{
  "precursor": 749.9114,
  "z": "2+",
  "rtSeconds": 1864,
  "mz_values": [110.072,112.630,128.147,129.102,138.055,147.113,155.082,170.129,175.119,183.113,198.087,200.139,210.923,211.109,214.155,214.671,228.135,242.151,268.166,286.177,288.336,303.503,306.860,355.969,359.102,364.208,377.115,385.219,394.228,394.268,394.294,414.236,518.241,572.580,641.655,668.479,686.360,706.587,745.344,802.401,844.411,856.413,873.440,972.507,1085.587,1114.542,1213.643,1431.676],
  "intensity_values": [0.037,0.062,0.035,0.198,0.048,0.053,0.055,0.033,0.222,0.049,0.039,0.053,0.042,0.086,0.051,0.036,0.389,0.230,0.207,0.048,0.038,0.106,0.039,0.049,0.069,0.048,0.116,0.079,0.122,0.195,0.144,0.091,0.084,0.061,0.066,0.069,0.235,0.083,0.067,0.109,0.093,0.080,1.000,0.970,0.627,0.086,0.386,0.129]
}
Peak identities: 129.102 y1-H2O, 147.113 y1, 155.082 b2-H2O, 214.155 int IQ-CO, 242.151 int IQ, 268.166 b3-H2O, 286.177 b3, 414.236 b4, 518.241 y4, 802.401 y6, 856.413 y7-NH3, 873.440 y7, 972.507 y8, 1085.587 y9, 1213.643 y10
Interpretation: ATIQLVAQRPNC(+57.02)K (near certain, 99%)
Chemical formula: C63H111N21O19S | Explained intensity: 58% | Backbone bonds with an ion: 7 of 12 | Species: Schistosoma mansoni | Order not shown by the fragments: A1-I3, Q8-R9, P10-C12

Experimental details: Taxonomy: Schistosoma mansoni. Sample details: material: esophageal fragment; time: adult, 45 days after mouse infection. Proteins were proteolysed with trypsin.